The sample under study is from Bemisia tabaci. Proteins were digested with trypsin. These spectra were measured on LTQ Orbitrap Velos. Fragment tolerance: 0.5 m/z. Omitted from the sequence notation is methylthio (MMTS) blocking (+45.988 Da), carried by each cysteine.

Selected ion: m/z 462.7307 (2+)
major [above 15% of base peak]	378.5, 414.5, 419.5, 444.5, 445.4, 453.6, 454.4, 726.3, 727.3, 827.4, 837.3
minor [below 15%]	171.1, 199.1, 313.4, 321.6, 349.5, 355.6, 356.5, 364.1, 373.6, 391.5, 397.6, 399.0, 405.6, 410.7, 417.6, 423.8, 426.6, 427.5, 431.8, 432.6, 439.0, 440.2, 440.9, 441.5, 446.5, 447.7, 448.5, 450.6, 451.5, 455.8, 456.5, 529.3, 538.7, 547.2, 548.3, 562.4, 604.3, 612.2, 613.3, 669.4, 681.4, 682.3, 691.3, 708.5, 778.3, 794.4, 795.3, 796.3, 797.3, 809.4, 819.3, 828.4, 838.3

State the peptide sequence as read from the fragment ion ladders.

Given a precursor m/z of 462.7307 and a charge of 2+, the neutral mass equals 923.447 Da.

The y series goes from the C-terminus, and its starting value is water plus a proton (19.018):
y? 612.2: +593.2 = an open gap
y? 669.4: +57.2 = G
y? 726.3: +56.9 = G
y? 827.4: +101.1 = T
Mass difference, last y ion to MH+: 97.1 = P

b series, read from the N-terminus, beginning at a proton (1.007):
b2 199.1: +198.1 = a gap (could be P + T, or V + V, in either order)
b? 547.2: +348.1 = an open gap
b? 604.3: +57.1 = G
b? 691.3: +87.0 = S
b? 778.3: +87.0 = S
Between the last b ion and the whole peptide (MH+ - H2O): 128.1 = K/Q

Across the two ladders, b 547.2 to the complement of y 612.2: 233.9 = a gap (could be A + Y, or F + S, or H + P, or M(+15.99) + S, in either order)

Partial sequence: PTGG[gap 233.9]GSS(K/Q).

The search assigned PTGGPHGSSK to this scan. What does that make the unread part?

The gap of 233.9 is PH, calculated 234.112.
The whole peptide comes to 923.446 Da, against 923.447 measured.

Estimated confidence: confident
Peak annotations: 171.1 = a2 | 199.1 = b2 | 364.1 = y8(2+) | 414.5 = y9(2+) | 453.6 = precursor-H2O(2+) | 547.2 = b6 | 548.3 = b6 iso1 | 604.3 = b7 | 612.2 = y6 | 613.3 = y6 iso1 | 669.4 = y7 | 691.3 = b8 | 726.3 = y8 | 727.3 = y8 iso1 | 778.3 = b9 | 809.4 = y9-H2O | 827.4 = y9 | 828.4 = y9 iso1